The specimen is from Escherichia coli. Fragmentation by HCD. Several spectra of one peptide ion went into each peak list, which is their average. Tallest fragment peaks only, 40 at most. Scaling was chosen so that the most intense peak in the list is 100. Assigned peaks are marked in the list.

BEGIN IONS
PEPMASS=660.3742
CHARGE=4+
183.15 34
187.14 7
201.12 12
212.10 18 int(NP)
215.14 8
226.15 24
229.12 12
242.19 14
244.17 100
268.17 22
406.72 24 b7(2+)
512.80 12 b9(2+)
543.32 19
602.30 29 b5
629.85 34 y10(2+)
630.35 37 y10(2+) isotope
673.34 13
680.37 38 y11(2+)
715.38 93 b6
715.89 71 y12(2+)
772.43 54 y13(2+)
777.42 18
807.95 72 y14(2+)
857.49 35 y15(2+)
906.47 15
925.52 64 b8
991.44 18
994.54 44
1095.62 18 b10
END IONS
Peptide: KC[+57.0215]DVVLPLVAIATPIEYTRNPLR [fairly confident, 90%]
Intensity explained: 63% | Cleavages seen: 9 of 22 | Source protein: Bifunctional polymyxin resistance protein ArnA (arnA, P77398) | Species: Escherichia coli | Stretches of unproven order: K1-V5, P14-R23